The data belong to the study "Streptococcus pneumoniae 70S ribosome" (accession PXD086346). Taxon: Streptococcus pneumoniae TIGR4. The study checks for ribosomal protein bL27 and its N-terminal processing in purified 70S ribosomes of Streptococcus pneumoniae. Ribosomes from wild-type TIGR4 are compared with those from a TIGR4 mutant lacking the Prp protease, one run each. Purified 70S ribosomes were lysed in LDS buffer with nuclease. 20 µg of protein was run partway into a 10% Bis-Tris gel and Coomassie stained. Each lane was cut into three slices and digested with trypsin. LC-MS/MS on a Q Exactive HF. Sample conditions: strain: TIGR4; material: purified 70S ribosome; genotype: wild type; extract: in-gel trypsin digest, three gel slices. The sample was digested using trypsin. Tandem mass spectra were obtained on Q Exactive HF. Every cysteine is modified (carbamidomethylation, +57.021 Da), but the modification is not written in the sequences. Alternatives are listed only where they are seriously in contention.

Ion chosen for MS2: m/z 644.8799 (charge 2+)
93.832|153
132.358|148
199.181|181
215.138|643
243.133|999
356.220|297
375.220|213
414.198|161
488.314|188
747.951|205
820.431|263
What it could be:
1) IEIIFNAIDLK (90%)
Molecular formula: C61H101N13O17 | Calculated mass: 1287.7438 Da | Precursor mass error: +1.1 ppm | Cleavages seen: 4 of 10 | Source protein: Capsular polysaccharide biosynthesis protein Cps4H (cps4H, A0A0H2UNF4) | Location: 163-173 | Taxon: Streptococcus pneumoniae | Neutral mass: 1287.745 Da
What each peak is:
215.14: a2+
243.13: b2+
356.22: b3+
375.22: y3+
414.20: int(NAID)
488.31: y4+